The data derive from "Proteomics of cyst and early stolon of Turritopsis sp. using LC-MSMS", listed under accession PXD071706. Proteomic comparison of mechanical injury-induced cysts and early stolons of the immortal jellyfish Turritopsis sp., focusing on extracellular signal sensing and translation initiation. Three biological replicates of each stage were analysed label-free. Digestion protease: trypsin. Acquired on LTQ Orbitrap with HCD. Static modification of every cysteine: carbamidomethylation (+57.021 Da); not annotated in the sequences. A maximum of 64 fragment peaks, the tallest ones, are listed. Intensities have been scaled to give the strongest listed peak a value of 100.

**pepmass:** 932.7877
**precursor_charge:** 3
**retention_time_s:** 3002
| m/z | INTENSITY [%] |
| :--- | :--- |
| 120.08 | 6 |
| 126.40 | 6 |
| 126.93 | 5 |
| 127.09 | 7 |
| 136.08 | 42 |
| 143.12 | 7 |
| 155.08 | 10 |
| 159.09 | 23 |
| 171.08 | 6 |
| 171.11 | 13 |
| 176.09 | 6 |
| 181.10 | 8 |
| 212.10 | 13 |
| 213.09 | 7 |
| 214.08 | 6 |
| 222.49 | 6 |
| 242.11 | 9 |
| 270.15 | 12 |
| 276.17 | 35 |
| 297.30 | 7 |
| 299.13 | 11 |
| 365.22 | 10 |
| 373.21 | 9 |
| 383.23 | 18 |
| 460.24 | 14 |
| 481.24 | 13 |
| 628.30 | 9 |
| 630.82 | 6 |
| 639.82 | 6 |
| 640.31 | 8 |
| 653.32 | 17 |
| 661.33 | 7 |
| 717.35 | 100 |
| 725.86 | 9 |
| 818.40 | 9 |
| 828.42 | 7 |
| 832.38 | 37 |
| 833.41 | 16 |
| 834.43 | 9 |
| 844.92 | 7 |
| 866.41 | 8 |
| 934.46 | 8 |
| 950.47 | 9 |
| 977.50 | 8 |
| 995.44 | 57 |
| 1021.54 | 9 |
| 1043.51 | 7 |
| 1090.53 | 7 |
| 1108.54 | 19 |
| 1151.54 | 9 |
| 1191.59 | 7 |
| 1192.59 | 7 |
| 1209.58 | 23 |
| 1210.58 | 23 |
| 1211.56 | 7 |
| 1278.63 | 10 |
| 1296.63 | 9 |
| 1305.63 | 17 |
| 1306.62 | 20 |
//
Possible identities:
1. APTLPEVNAGASTSYQTLYDPQTDTR (probable, 90%)
Mods: none; Calculated monoisotopic mass: 2795.3250 Da; Mass error: +5.8 ppm; Cleavages seen: 10 of 25; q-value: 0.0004; Measured neutral mass: 2795.341 Da; Residues whose order the peaks leave open: A1-T3, P5-A11, T13-S14, Y15-Q16, T17-L18, P21-D24, T25-R26
Fragment ions:
136.08  Y immonium
213.09  DP internal
270.15  b3
276.17  y2
365.22  b4-H2O
383.23  b4
717.35  y6
832.38  y7
995.44  y8
1021.54  b11
1090.53  b12-H2O
1108.54  b12
1191.59  b13-H2O
1192.59  b13-NH3
1209.58  y10
1210.58  y10+i
1278.63  b14-H2O
1296.63  b14
1305.63  y24-H2O^2